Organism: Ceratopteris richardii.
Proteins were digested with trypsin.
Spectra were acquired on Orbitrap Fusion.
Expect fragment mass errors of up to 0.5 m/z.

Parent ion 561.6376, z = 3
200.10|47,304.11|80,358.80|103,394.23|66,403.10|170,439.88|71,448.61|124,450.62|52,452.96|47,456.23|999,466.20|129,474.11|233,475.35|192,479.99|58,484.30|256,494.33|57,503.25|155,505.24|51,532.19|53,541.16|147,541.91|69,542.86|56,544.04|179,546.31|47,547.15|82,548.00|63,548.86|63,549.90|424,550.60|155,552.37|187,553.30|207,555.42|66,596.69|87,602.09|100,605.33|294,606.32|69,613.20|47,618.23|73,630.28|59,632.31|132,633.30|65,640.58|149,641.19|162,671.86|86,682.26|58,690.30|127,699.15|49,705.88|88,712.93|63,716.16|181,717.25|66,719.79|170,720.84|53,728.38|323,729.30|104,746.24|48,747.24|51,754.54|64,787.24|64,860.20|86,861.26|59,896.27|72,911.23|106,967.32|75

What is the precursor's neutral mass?
Taking the proton mass 1.00728 off the m/z and then multiplying by 3 gives 1681.891 Da.

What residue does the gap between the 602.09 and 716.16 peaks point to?
The step is 114.07; asparagine (N) has residue mass 114.04 and matches it.

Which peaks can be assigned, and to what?
304.11 = y2+ +ER, 403.10 = y3+ +V, 474.11 = y4+ +A, 602.09 = y5+ +Q, 716.16 = y6+ +N, 358.80 = y6++, 787.24 = y7+ +A, 394.23 = y7++, 450.62 = y8++ +L, 671.86 = y12++, 728.38 = y13++ +I, 682.26 = b6+, 896.27 = b8+ +TL, 448.61 = b8++, 967.32 = b9+ +A, 484.30 = b9++, 541.16 = b10++ +N, 605.33 = b11++ +Q, 641.19 = b12++ +A, 690.30 = b13++ +V, 456.23 = y4-H2O+, 200.10 = a2+, 717.25 = y6+ 13C

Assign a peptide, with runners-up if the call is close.
NIIHFGTLANQAVER (secure)

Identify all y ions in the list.
y2, y3, y4, y5, y6, y7, y8, y12 and y13.